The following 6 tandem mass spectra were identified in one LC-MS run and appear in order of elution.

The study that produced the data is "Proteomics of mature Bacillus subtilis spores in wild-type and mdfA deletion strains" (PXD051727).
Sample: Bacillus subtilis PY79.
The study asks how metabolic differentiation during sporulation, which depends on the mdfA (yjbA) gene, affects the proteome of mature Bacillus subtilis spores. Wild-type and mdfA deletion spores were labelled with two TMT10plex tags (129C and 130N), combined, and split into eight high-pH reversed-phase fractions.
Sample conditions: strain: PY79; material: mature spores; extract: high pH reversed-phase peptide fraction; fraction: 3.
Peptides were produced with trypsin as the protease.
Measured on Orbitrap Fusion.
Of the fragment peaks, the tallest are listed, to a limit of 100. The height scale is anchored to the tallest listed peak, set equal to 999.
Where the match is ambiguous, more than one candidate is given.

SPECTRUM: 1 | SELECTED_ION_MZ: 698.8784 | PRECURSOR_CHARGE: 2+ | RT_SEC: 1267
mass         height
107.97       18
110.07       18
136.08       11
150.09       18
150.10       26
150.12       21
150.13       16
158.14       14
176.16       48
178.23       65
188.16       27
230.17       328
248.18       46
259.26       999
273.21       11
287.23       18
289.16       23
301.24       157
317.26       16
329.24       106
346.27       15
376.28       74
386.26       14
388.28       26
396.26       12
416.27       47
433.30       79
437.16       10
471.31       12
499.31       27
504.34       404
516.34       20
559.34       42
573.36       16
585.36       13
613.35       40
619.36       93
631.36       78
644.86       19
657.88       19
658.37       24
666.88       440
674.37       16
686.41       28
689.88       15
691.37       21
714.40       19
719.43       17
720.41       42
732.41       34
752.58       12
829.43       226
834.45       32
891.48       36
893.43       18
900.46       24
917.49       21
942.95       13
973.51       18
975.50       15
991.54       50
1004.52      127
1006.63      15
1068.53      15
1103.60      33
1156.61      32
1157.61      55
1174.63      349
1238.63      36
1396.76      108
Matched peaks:
m/z 230.17: intact tag
m/z 301.24: a1
m/z 329.24: b1
m/z 376.28: y1
m/z 388.28: a2
m/z 416.27: b2
m/z 433.30: y2
m/z 499.31: b3-CH4SO
m/z 504.34: y3
m/z 613.35: b4-CH4SO
m/z 619.36: y4
m/z 666.88: parent-CH4SO++
m/z 689.88: parent-H2O++
m/z 714.40: b5-CH4SO
m/z 720.41: y5
m/z 829.43: b6-CH4SO
m/z 834.45: y6
m/z 893.43: b6
m/z 900.46: b7-CH4SO
m/z 917.49: y7-CH4SO
m/z 1004.52: y8-CH4SO
m/z 1068.53: y8
m/z 1396.76: parent
Top hit: [TMT6plex]-VSM[Oxidation]NTN[Deamidated]AGK[TMT6plex]
Conf.: firm
Calculated monoisotopic mass: 1395.7434 Da | Taxon: Bacillus subtilis | Observed mass: 1395.742 Da

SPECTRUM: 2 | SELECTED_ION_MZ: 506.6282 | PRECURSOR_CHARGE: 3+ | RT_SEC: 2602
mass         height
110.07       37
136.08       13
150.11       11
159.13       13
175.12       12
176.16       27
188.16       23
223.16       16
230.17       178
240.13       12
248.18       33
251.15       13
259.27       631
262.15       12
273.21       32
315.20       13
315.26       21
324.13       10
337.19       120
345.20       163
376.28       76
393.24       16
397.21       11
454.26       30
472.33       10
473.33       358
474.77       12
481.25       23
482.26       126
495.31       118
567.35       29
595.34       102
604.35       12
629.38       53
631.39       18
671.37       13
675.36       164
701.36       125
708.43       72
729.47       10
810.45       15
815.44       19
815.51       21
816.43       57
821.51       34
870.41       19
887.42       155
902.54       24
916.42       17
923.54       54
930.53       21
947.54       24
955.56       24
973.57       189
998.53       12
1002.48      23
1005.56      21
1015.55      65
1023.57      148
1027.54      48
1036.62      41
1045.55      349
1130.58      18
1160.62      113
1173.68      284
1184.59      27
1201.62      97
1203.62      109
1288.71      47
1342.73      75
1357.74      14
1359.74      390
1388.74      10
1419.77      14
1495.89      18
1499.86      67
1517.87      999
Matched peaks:
m/z 110.07: imm. H
m/z 230.17: intact tag
m/z 345.20: b1
m/z 376.28: y1
m/z 454.26: a2
m/z 473.33: y2
m/z 482.26: b2
m/z 567.35: a3
m/z 595.34: b3
m/z 708.43: b4
m/z 810.45: y5
m/z 821.51: b5
m/z 923.54: y6
m/z 1027.54: b7-H2O
m/z 1036.62: y7
m/z 1045.55: b7
m/z 1173.68: y8
m/z 1517.87: parent
Top hit: [TMT6plex]-DHIIISDPK[TMT6plex] plus a sodium ion in place of a proton (+21.982 Da), site not determined
Conf.: good
Taxon: Bacillus subtilis | Observed mass: 1516.863 Da

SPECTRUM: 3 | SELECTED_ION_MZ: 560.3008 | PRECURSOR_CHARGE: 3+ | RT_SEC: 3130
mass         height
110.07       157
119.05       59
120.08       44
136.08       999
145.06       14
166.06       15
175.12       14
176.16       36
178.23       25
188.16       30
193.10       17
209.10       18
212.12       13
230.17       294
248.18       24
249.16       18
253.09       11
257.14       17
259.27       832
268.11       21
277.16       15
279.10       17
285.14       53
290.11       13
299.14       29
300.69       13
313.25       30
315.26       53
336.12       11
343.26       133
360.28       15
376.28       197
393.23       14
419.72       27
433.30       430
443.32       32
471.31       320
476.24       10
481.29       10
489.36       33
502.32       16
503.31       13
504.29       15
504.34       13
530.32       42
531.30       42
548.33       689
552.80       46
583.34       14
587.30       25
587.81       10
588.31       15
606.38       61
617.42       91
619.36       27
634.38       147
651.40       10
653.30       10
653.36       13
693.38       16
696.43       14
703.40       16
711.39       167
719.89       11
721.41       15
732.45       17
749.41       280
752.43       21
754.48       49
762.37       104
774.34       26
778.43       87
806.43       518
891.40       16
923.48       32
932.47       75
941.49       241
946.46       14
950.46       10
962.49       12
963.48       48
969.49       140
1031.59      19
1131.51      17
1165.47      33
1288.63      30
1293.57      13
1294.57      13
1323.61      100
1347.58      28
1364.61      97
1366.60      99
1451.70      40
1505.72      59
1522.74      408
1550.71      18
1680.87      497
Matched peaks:
m/z 136.08: imm. Y
m/z 230.17: intact tag
m/z 315.26: a1
m/z 336.12: YN[Deamidated]G internal
m/z 343.26: b1
m/z 376.28: y1
m/z 433.30: y2
m/z 443.32: a2
m/z 471.31: b2
m/z 530.32: y3-NH3
m/z 606.38: a3
m/z 634.38: b3
m/z 693.38: y4-NH3
m/z 721.41: a4
m/z 749.41: b4
m/z 778.43: a5
m/z 806.43: b5
m/z 941.49: a6
m/z 969.49: b6
Top hit: [TMT6plex]-LQYN[Deamidated]GYYNGK[TMT6plex]
Conf.: good
Runners-up: [TMT6plex]-LQYNGYYN[Deamidated]GK[TMT6plex] [speculative]
Localization is not certain.
Calculated monoisotopic mass: 1677.8768 Da | Taxon: Bacillus subtilis | Observed mass: 1677.881 Da

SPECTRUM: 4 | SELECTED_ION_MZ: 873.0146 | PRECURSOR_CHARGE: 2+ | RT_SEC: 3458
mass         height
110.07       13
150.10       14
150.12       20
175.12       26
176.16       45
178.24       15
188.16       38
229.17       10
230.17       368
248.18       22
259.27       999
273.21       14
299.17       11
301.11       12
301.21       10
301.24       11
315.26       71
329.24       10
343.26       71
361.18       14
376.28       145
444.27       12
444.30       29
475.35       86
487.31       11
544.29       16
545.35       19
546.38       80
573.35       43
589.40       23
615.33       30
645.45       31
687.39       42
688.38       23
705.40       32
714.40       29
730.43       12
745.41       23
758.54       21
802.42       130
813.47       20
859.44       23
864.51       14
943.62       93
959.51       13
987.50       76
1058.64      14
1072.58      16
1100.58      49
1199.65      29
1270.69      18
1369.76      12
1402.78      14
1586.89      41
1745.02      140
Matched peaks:
m/z 230.17: intact tag
m/z 299.17: GQL internal
m/z 301.11: N[Deamidated]GQ internal
m/z 315.26: a1
m/z 343.26: b1
m/z 376.28: y1
m/z 444.30: b2
m/z 475.35: y2
m/z 545.35: a3
m/z 546.38: y3
m/z 573.35: b3
m/z 645.45: y4
m/z 687.39: b4
m/z 758.54: y5
m/z 802.42: b5
m/z 859.44: b6
m/z 864.51: parent-NH3++
m/z 943.62: y7
m/z 959.51: a7
m/z 987.50: b7
m/z 1058.64: y8
m/z 1072.58: a8
m/z 1100.58: b8
m/z 1199.65: b9
m/z 1270.69: b10
m/z 1369.76: b11
m/z 1402.78: y11
m/z 1745.02: parent
Top hit: [TMT6plex]-ITENN[Deamidated]GQLVAVK[TMT6plex]
Conf.: firm
Calculated monoisotopic mass: 1744.0136 Da | Taxon: Bacillus subtilis | Observed mass: 1744.015 Da

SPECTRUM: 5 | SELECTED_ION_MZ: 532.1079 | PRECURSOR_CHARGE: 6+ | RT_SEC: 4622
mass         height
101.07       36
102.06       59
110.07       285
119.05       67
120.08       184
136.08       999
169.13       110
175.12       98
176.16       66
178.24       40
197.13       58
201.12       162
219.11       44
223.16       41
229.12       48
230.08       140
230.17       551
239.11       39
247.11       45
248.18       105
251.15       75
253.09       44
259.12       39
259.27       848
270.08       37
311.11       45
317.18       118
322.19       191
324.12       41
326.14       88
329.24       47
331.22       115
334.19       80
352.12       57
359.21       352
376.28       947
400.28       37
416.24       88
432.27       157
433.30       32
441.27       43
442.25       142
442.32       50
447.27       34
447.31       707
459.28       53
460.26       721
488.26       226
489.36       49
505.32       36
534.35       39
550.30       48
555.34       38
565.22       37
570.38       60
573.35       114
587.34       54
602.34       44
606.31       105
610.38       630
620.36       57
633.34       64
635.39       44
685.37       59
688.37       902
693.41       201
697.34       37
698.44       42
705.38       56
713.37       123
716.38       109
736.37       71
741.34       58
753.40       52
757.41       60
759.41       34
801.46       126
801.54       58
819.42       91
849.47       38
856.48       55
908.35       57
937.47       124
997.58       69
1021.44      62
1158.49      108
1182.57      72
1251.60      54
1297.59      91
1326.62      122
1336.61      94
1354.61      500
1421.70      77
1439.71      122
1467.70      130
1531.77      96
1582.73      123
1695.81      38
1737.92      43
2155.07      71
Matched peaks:
m/z 102.06: imm. E
m/z 110.07: imm. H
m/z 136.08: imm. Y
m/z 169.13: PV-CO internal
m/z 197.13: PV internal
m/z 201.12: ID-CO internal
m/z 223.16: HL-CO internal
m/z 229.12: ID internal
m/z 230.17: intact tag
m/z 239.11: HT internal
m/z 251.15: HL internal
m/z 253.09: HD internal
m/z 311.11: YM[Oxidation] internal
m/z 331.22: a1
m/z 334.19: PVH internal
m/z 359.21: b1
m/z 376.28: y1
m/z 432.27: a2
m/z 442.25: b2-H2O
m/z 447.27: IPVH internal
m/z 447.31: y2
m/z 460.26: b2
m/z 555.34: b3-H2O
m/z 573.35: b3
m/z 610.38: y3
m/z 688.37: b4
m/z 693.41: y4-CH4SO
m/z 757.41: y4
m/z 801.46: b5
m/z 856.48: y5-CH4SO
m/z 997.58: b7
m/z 1737.92: b13
m/z 2155.07: b18
Top hit: [TMT6plex]-ETIDIPVHLHTHDTSGN[Deamidated]GIYM[Oxidation]YAK[TMT6plex]
Conf.: good
Calculated monoisotopic mass: 3186.6061 Da | Taxon: Bacillus subtilis | Observed mass: 3186.604 Da

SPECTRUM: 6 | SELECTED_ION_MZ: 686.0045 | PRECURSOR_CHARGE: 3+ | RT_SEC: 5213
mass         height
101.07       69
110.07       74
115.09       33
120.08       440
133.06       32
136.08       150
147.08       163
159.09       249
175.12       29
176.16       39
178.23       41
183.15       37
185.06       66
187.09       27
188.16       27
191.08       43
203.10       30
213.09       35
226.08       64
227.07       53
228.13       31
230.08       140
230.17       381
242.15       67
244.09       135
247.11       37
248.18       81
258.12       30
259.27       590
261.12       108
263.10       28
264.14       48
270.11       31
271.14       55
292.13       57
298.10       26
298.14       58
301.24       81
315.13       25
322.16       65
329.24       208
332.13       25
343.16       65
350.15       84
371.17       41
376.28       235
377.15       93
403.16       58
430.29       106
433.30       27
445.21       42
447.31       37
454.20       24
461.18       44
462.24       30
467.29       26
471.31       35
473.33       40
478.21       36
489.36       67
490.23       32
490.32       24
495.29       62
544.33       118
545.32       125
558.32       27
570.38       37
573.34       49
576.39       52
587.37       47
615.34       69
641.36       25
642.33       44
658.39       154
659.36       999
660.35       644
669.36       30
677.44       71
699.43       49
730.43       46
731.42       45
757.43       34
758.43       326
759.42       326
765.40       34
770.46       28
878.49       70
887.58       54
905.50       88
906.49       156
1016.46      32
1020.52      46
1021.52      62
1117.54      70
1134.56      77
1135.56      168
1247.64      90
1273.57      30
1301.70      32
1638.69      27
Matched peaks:
m/z 101.07: imm. Q
m/z 120.08: imm. F
m/z 136.08: imm. Y
m/z 147.08: y1
m/z 159.09: imm. W
m/z 230.17: intact tag
m/z 244.09: y2-NH3
m/z 261.12: y2
m/z 301.24: a1
m/z 315.13: y3-NH3
m/z 329.24: b1
m/z 343.16: N[Deamidated]NI internal
m/z 377.15: FN[Deamidated]N internal
m/z 430.29: b2
m/z 478.21: QYW internal
m/z 490.23: FN[Deamidated]NI internal
m/z 544.33: b3
m/z 642.33: b4-NH3
m/z 659.36: b4
m/z 730.43: a5
m/z 758.43: b5
m/z 905.50: b6
m/z 1020.52: b7
m/z 1117.54: b8-NH3
m/z 1134.56: b8
m/z 1247.64: b9
Top hit: [TMT6plex]-VTNDVFN[Deamidated]NIQYWANQ
Conf.: good
Runners-up: [TMT6plex]-VTN[Deamidated]DVFNNIQYWANQ [speculative]
Localization is not certain.
Calculated monoisotopic mass: 2054.9901 Da | Taxon: Bacillus subtilis | Observed mass: 2054.992 Da